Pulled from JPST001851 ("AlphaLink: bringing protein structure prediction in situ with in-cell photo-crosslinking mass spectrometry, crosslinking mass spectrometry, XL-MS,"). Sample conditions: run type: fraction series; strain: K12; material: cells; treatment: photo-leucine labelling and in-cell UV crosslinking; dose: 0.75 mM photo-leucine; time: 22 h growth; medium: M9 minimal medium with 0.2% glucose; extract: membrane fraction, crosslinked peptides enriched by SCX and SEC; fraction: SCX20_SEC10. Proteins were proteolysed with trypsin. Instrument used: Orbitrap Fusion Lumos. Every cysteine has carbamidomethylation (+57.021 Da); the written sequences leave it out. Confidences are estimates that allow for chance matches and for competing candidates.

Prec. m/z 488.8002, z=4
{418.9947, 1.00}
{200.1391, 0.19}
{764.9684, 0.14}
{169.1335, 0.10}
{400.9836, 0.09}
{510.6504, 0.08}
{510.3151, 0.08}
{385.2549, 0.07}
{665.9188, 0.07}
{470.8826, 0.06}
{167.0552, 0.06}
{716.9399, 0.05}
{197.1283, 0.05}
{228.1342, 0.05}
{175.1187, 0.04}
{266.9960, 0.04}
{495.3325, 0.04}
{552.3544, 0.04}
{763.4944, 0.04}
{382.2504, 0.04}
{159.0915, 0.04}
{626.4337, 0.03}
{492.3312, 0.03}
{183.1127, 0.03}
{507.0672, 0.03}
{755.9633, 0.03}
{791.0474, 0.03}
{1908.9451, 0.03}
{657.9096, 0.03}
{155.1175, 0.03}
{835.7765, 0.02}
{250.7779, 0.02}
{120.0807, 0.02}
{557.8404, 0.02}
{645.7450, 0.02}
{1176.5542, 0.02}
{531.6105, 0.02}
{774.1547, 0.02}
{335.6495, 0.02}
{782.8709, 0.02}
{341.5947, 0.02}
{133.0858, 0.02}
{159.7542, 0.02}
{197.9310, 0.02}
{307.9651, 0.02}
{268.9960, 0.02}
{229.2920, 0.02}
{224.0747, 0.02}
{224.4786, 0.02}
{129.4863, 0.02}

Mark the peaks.
y1 at 175.1187 | a2 at 200.1391 | b2 at 228.1342 | y6(2+) at 382.2504 | y3 at 385.2549 | IHLK internal at 492.3312 | y8(2+) at 495.3325 | y13(3+) at 510.3151 | y13(3+) 13C at 510.6504 | y9(2+) at 552.3544 | y5 at 626.4337 | y11(2+) at 665.9188 | y13-18(2+) at 755.9633 | y6 at 763.4944 | y13(2+) at 764.9684

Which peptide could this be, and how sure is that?
NLPVPTNLNLIHLKPLR, firm, 99%

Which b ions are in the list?
b2.

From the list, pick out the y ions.
y1, y3, y5, y6, y8, y9, y11 and y13.

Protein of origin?
Flagellar motor switch protein FliM (fliM, P06974), residues 95 to 111.